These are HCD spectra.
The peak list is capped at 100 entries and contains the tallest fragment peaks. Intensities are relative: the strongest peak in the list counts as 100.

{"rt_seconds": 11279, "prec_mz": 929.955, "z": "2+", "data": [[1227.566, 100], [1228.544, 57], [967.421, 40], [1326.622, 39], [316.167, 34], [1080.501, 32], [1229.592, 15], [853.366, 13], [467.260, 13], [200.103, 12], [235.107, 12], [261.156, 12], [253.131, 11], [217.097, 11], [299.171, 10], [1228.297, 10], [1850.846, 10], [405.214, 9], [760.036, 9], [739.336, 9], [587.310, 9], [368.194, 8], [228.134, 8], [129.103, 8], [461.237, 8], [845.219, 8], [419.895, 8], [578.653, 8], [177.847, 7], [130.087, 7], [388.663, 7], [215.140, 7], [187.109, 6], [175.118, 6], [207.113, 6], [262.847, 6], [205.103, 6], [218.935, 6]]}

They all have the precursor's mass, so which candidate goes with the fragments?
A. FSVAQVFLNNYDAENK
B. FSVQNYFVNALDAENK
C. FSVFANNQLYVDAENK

Option A: FSVAQVFLNNYDAENK. Matches (b and y ions) = 10 for A, 4 for B and 3 for C.

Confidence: near certain
Interpreted peaks: 129.10: y1-H2O | 130.09: y1-NH3 | 187.11: internal SV | 200.10: internal AQ | 207.11: a2 | 217.10: b2-H2O | 228.13: internal QV | 235.11: b2 | 261.16: y2 | 299.17: internal VAQ | 316.17: b3-H2O | 405.21: b4 | 461.24: y4 | 739.34: y6 | 853.37: y7 | 967.42: y8 | 1080.50: y9 | 1227.57: y10 | 1326.62: y11